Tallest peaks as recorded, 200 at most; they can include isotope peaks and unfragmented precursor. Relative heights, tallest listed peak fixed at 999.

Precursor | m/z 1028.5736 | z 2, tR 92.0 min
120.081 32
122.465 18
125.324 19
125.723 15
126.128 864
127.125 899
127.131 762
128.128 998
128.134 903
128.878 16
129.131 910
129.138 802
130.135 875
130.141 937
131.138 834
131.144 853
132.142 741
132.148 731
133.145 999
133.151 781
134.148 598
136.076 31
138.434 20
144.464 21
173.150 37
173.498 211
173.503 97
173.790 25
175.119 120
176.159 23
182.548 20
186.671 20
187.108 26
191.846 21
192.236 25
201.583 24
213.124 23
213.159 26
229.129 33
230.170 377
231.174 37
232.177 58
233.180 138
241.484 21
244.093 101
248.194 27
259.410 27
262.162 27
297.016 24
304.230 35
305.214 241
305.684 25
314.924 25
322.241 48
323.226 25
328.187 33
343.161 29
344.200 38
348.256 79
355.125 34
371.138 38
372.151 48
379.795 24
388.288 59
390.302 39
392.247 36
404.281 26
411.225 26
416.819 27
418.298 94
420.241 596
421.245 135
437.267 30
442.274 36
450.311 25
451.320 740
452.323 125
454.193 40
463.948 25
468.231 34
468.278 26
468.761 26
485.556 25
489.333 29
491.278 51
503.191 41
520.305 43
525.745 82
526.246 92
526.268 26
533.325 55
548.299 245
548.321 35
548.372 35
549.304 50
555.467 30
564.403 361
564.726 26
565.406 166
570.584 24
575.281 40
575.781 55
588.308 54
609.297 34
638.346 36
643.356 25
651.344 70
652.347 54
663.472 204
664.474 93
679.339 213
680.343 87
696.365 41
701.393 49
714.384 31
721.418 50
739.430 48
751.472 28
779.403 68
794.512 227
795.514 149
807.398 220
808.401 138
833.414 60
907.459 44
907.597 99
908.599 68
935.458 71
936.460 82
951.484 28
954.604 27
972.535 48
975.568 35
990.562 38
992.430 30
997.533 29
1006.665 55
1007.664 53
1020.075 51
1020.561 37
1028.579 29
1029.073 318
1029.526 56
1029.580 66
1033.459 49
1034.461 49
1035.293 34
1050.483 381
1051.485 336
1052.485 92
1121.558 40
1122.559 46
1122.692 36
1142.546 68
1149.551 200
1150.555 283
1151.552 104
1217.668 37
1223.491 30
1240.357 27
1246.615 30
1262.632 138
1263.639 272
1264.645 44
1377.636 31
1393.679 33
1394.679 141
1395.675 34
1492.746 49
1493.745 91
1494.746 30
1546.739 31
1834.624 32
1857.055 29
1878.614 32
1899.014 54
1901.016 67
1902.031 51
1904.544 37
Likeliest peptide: (tmtpro)-DQMQQDVIMVLK(tmtpro)
Est. probability: 99%
PTMs: a TMTpro tag on the N-terminus and a TMTpro tag on K12 | Molecular formula: C77[13C]14H156N18[15N]4O26S2 | Monoisotopic mass: 2055.1354 Da | Mass error: -1.3 ppm | Backbone bonds with an ion: 11 of 11 | Protein's organism: Rattus norvegicus | Measured neutral mass: 2055.133 Da | Residues the ladder does not order: none
Fragment ions: 451.320 -> y1, 564.403 -> y2, 663.472 -> y3, 794.512 -> y4, 907.597 -> y5, 1006.665 -> y6, 420.241 -> b1, 548.299 -> b2, 679.339 -> b3, 807.398 -> b4, 935.458 -> b5, 1050.483 -> b6, 1149.551 -> b7, 1262.632 -> b8, 1393.679 -> b9, 1492.746 -> b10, 1033.459 -> b6-NH3, 392.247 -> a1, 520.305 -> a2, 651.344 -> a3, 779.403 -> a4, 907.459 -> a5, 1121.558 -> a7, 1028.579 -> prec++, 213.159 -> VI internal, 244.093 -> QD internal, 328.187 -> DVI internal, 343.161 -> QDV internal, 344.200 -> VIM internal, 372.151 -> QQD internal, 503.191 -> MQQD internal, 305.214 -> tag ion, 126.128 -> reporter ion, 127.125 -> reporter ion, 127.131 -> reporter ion, 128.128 -> reporter ion, 128.134 -> reporter ion, 129.131 -> reporter ion, 129.138 -> reporter ion, 130.135 -> reporter ion, 130.141 -> reporter ion, 131.138 -> reporter ion, 131.144 -> reporter ion, 132.142 -> reporter ion, 132.148 -> reporter ion, 133.145 -> reporter ion, 133.151 -> reporter ion, 134.148 -> reporter ion, 421.245 -> b1 13C, 452.323 -> y1 13C, 549.304 -> b2 13C, 565.406 -> y2 13C, 652.347 -> a3 13C, 664.474 -> y3 13C, 680.343 -> b3 13C, 795.514 -> y4 13C, 808.401 -> b4 13C, 908.599 -> y5 13C, 936.460 -> b5 13C, 1007.664 -> y6 13C, 1034.461 -> b6-NH3 13C, 1051.485 -> b6 13C, 1052.485 -> b6 13C2, 1122.559 -> a7 13C, 1150.555 -> b7 13C, 1151.552 -> b7 13C2

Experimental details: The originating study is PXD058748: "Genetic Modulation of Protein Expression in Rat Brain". The sample was obtained from Rattus norvegicus. The proteins underwent trypsin digestion. Fragmentation: HCD; instrument: Orbitrap Fusion.